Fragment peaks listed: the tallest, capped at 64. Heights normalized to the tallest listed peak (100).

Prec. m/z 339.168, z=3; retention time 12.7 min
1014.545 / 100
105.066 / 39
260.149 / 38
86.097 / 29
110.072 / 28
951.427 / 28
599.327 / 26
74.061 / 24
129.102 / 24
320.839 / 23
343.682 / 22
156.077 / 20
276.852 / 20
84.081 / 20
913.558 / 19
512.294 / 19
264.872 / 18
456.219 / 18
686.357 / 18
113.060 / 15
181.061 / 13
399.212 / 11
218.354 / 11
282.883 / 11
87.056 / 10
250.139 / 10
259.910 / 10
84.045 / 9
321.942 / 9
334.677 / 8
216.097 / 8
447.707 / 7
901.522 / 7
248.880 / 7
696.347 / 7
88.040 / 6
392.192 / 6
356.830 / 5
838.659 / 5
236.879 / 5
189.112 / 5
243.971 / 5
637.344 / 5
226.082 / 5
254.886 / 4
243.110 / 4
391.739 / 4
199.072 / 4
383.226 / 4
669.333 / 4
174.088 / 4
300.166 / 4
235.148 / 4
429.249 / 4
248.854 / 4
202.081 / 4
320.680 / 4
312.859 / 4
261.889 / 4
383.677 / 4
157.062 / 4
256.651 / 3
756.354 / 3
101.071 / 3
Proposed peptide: SQNSSLRSH (prob. 99%)
Elemental formula: C39H66N16O16
Monoisotopic mass: 1014.4843 Da
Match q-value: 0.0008
Protein match: Zinc finger protein 768 (ZNF768, Q9H5H4)
Residues: 383-391
Taxon: Homo sapiens
Annotated peaks: [(156.077, "y1"), (243.110, "y2"), (399.212, "y3"), (512.294, "y4"), (256.651, "y4++"), (599.327, "y5"), (300.166, "y5++"), (686.357, "y6"), (343.682, "y6++"), (216.097, "b2"), (669.333, "y6-NH3"), (334.677, "y6-H2O++"), (392.192, "y7-NH3++"), (456.219, "y8-NH3++"), (199.072, "b2-NH3"), (756.354, "b7-NH3"), (84.045, "imm(Q-NH3)"), (86.097, "imm(L/I)"), (87.056, "imm(N)"), (101.071, "imm(Q)"), (110.072, "imm(H)")]

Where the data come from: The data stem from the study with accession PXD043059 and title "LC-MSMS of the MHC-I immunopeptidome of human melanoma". Sample from Homo sapiens. Experimental condition: extract: MHC class I immunoprecipitated peptides. These are peptides measured without any protease digest. These spectra were measured on orbitrap.